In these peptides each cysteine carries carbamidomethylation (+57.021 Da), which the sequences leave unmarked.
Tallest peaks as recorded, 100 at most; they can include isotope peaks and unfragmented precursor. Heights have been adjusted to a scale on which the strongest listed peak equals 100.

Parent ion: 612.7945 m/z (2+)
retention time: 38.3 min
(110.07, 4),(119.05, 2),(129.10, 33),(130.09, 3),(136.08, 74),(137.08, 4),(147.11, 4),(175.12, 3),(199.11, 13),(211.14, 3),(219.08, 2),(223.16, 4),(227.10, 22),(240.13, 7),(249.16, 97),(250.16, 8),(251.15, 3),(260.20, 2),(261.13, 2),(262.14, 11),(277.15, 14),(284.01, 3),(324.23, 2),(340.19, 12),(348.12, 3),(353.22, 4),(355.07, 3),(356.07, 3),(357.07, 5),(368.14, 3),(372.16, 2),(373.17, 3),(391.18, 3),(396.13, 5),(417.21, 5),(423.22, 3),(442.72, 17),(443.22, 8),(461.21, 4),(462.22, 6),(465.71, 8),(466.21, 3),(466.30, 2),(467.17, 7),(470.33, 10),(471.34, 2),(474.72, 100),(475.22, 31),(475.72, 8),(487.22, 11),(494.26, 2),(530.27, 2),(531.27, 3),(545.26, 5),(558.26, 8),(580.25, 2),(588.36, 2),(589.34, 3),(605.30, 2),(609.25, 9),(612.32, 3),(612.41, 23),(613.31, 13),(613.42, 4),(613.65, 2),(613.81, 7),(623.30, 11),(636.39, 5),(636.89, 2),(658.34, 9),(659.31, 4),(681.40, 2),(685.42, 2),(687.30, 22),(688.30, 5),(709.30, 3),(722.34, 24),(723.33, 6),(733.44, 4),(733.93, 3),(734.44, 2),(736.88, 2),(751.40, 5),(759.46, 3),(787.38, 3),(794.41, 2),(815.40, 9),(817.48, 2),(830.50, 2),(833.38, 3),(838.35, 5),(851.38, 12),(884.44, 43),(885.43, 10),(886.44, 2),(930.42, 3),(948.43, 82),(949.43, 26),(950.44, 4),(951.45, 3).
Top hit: YLPELM[Oxidation]AEKD, firm, 99%
Modifications: oxidation on M6
Theoretical neutral mass: 1223.5744 Da
Cleavages seen: 8 of 9
Observed mass: 1223.574 Da
Order taken from the database: K9-D10
Peaks accounted for:
  262.14 y2
  391.18 y3
  462.22 y4
  609.25 y5
  722.34 y6
  851.38 y7
  948.43 y8
  474.72 y8++
  531.27 y9++
  277.15 b2
  373.17 y3-H2O
  545.26 y5-CH4SO
  658.34 y6-CH4SO
  787.38 y7-CH4SO
  884.44 y8-CH4SO
  930.42 y8-H2O
  442.72 y8-CH4SO++
  465.71 y8-H2O++
  249.16 a2
  199.11 int(PE-CO)
  211.14 int(LP)
  219.08 int(M[Oxidation]A)
  227.10 int(PE)
  261.13 int(LM[Oxidation])
  340.19 int(LPE)
  348.12 int(M[Oxidation]AE)
  461.21 int(ELM[Oxidation]A)
  487.22 int(PELM[Oxidation])
  558.26 int(PELM[Oxidation]A)
  687.30 int(PELM[Oxidation]AE)
  136.08 immonium Y
  137.08 immonium Y 13C
  250.16 a2 13C
  443.22 y8-CH4SO++ 13C
  475.22 y8++ 13C
  475.72 y8++ 13C2
  688.30 int(PELM[Oxidation]AE) 13C
  885.43 y8-CH4SO 13C
  886.44 y8-CH4SO 13C2
  949.43 y8 13C
  950.44 y8 13C2

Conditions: The sample was taken from Homo sapiens. Fragmentation | HCD.